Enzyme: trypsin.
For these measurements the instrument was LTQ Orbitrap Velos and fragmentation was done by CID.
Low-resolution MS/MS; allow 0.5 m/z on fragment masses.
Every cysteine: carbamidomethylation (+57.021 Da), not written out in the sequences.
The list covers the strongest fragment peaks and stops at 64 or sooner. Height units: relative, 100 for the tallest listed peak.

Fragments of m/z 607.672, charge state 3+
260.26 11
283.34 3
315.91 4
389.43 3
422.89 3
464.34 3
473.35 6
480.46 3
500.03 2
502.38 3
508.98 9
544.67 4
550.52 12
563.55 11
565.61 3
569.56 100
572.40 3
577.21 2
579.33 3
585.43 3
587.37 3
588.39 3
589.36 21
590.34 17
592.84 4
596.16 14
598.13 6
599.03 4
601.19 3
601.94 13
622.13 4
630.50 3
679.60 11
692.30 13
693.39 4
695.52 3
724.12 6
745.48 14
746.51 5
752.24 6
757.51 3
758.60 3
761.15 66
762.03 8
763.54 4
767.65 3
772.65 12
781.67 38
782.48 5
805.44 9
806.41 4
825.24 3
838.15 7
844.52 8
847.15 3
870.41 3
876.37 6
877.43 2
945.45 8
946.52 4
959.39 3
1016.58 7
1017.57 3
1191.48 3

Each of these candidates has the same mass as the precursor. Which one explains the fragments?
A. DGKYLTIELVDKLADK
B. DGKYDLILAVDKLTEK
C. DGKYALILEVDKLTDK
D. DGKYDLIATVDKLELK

D: DGKYDLIATVDKLELK.

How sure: 99%
Peak labels:
  260.26 y2
  473.35 y8²⁺
  502.38 y4
  508.98 y9²⁺
  550.52 y14³⁺
  569.56 y15³⁺
  579.33 b5
  596.16 b11²⁺
  601.94 p-H2O³⁺
  630.50 y5
  679.60 y12²⁺
  692.30 b6
  693.39 b6+i
  745.48 y6
  746.51 y6+i
  761.15 y13²⁺
  772.65 b14-H2O²⁺
  781.67 b14²⁺
  805.44 b7
  806.41 b7+i
  844.52 y7
  876.37 b8
  877.43 b8+i
  1016.58 y9
  1017.57 y9+i